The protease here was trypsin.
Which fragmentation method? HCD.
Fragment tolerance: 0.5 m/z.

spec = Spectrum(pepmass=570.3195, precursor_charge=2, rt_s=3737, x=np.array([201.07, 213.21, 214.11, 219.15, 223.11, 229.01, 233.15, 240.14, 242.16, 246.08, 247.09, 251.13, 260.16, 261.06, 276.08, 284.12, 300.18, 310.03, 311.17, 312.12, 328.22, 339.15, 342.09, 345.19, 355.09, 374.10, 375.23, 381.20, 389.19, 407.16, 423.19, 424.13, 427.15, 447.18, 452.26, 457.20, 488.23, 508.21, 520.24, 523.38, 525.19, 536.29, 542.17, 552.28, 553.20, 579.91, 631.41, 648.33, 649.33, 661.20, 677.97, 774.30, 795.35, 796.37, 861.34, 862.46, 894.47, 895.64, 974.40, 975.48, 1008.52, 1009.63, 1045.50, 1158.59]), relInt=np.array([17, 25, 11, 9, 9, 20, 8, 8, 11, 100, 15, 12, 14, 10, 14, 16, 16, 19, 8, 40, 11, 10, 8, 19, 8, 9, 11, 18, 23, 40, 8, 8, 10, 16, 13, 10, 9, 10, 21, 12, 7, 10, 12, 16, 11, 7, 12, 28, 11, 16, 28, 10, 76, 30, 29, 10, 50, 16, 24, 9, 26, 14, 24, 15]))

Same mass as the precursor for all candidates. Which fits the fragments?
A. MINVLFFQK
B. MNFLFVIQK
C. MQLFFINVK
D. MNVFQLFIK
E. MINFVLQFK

Answer: D
How many b and y ions match? 3 for A, 4 for B, 6 for C, 10 for D and 2 for E.

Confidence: 0.99
Peak annotations: 229.01: b2-NH3 | 242.16: y2-H2O | 246.08: b2 | 260.16: y2 | 345.19: b3 | 389.19: y3-H2O | 407.16: y3 | 520.24: y4 | 648.33: y5 | 649.33: y5 iso1 | 795.35: y6 | 796.37: y6 iso1 | 894.47: y7 | 895.64: y7 iso1 | 1008.52: y8 | 1009.63: y8 iso1